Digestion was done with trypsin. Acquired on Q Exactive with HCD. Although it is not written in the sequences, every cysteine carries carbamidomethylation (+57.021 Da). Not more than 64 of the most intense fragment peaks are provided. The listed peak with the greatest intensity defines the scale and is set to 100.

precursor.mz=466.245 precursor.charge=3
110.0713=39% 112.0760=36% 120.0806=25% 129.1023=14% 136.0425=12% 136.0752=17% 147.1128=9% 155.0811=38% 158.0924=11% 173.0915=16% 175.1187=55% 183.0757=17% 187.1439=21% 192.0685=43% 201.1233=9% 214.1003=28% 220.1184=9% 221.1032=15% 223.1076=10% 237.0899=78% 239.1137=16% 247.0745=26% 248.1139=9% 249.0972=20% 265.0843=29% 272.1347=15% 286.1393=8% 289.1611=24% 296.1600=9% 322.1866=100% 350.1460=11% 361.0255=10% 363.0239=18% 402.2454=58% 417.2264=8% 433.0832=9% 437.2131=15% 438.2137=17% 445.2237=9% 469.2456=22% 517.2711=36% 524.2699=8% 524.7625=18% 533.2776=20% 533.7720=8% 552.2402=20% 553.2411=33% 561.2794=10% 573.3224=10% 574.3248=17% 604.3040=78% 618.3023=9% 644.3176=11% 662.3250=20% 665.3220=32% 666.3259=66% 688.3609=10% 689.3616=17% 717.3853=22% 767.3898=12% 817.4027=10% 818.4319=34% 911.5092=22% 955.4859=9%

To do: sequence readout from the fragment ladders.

The precursor appears at m/z 466.245 with charge 3+; its neutral mass is 1395.713 Da.

Here is the y series, read from the C-terminus and starting from water plus a proton (19.018):
y1 175.1187: +156.1009 = R
y2 289.1611: +114.0424 = N
y3 402.2454: +113.0843 = L/I
y4 517.2711: +115.0257 = D
y5 604.3040: +87.0329 = S
y6 717.3853: +113.0813 = L/I
y7 818.4319: +101.0466 = T
y8 955.4859: +137.0540 = H
Gap between the last y ion and the whole peptide (MH+): 441.23 = an unread stretch

The steps fix <gap 441.23>HTLSDLNR, where a mass stands for residues that they leave open. Any L could be I.

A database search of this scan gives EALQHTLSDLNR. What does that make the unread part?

The gap of 441.23 is EALQ, calculated 441.222.
Total: 1395.711 Da calculated, 1395.713 Da from the precursor.

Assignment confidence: 0.99
Assignments: y1 at 175.1187, y2 at 289.1611, y3 at 402.2454, y4 at 517.2711, y5 at 604.3040, y6 at 717.3853, y7 at 818.4319, y8 at 955.4859, y1-NH3 at 158.0924, y2-NH3 at 272.1347, y8-H2O^2 at 469.2456, y9-H2O^2 at 533.2776, y9-NH3^2 at 533.7720, b2-H2O at 183.0757, b3-H2O at 296.1600, b5-H2O at 561.2794, b6-H2O at 662.3250, a2 at 173.0915, Imm-H at 110.0713